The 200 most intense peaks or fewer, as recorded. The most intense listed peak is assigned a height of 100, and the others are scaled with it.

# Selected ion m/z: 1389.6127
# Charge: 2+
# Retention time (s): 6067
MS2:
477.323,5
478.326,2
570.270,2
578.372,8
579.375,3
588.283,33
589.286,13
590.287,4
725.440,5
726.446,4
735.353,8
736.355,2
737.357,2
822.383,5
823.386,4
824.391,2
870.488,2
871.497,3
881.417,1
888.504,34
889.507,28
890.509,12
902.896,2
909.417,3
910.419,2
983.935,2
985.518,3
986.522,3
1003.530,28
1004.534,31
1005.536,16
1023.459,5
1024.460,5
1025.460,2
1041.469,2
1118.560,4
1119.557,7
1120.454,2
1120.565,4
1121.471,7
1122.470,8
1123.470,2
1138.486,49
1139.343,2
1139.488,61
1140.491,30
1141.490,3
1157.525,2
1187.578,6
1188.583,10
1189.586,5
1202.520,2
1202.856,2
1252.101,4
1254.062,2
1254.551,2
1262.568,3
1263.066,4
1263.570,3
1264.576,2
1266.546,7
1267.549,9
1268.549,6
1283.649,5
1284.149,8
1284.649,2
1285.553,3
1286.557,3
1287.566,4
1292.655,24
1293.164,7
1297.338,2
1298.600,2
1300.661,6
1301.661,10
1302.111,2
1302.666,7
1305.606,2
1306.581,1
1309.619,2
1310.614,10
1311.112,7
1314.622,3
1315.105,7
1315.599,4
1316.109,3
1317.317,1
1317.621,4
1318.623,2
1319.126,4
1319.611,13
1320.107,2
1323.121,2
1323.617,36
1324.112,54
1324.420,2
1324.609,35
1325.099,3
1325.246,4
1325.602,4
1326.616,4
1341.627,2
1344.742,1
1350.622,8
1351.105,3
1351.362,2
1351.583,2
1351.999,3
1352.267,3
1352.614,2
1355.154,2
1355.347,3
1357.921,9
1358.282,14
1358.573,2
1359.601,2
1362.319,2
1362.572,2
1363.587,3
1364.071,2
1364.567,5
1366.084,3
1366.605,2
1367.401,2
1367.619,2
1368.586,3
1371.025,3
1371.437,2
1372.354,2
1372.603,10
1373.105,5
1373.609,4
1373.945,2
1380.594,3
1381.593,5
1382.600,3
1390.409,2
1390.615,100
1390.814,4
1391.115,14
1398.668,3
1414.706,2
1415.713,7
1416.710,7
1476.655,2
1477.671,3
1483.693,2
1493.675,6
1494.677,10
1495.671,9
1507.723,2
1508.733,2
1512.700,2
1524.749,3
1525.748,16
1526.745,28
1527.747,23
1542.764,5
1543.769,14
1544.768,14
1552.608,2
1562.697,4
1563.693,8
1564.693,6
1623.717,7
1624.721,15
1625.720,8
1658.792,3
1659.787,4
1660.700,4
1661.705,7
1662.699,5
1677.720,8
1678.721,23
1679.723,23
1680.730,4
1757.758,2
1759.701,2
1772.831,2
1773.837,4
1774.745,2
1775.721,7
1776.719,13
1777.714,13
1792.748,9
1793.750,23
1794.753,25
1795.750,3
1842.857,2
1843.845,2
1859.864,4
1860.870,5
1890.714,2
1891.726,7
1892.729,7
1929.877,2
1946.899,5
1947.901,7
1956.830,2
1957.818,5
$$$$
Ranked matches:
1. [TMT6plex]-ENDFSSNDQNIS[Phospho]DDYFTTK[TMT6plex] [very strong]
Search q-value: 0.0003
Precursor neutral mass: 2777.211 Da
Ions assigned: 477.323 [y2], 578.372 [y3], 725.440 [y4], 888.504 [y5], 1003.530 [y6], 1118.560 [y7], 1285.553 [y8], 1956.830 [y14], 588.283 [b3], 735.353 [b4], 822.383 [b5], 909.417 [b6], 1023.459 [b7], 1138.486 [b8], 1266.546 [b9], 1380.594 [b10], 1493.675 [b11], 1890.714 [b14], 870.488 [y5-H2O], 985.518 [y6-H2O], 1187.578 [y8-H3PO4], 1267.549 [y8-H2O], 1300.661 [y9-H3PO4], 1414.706 [y10-H3PO4], 1494.677 [y10-H2O], 1542.764 [y11-H3PO4], 1623.717 [y11-NH3], 570.270 [b3-H2O], 1362.572 [b10-H2O], 1476.655 [b11-NH3], 1562.697 [b12-H3PO4], 1677.720 [b13-H3PO4], 1792.748 [b14-H3PO4], 881.417 [a6], 478.326 [y2 M+1], 579.375 [y3 M+1], 589.286 [b3 M+1], 590.287 [b3 M+2], 726.446 [y4 M+1], 736.355 [b4 M+1], 737.357 [b4 M+2], 823.386 [b5 M+1], 824.391 [b5 M+2], 889.507 [y5 M+1], 890.509 [y5 M+2], 910.419 [b6 M+1], 986.522 [y6-H2O M+1], 1004.534 [y6 M+1], 1005.536 [y6 M+2], 1024.460 [b7 M+1], 1025.460 [b7 M+2], 1139.488 [b8 M+1], 1140.491 [b8 M+2], 1141.490 [b8 M+3], 1268.549 [y8-H2O M+1], 1286.557 [y8 M+1], 1287.566 [y8 M+2], 1381.593 [b10 M+1], 1382.600 [b10 M+2], 1477.671 [b11-NH3 M+1], 1495.671 [y10-H2O M+1], 1563.693 [b12-H3PO4 M+1], 1564.693 [b12-H3PO4 M+2], 1957.818 [y14 M+1]

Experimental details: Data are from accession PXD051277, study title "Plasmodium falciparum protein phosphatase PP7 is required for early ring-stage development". The sample was taken from Plasmodium falciparum 3D7. Experimental condition: strain: 3D7 DiCre PP7-HA:loxP; material: schizonts (saponin-lysed parasite pellet); medium: RPMI 1640 with Albumax II in human erythrocytes; extract: SMOAC phosphopeptide enrichment, basic reversed-phase fractionation; tmt channels: vehicle (DMSO) vs rapamycin-induced PP7 disruption, 5 each; fraction: fraction 4. The peptides result from digestion with trypsin. Fragment spectra were generated by CID and measured on Orbitrap Eclipse.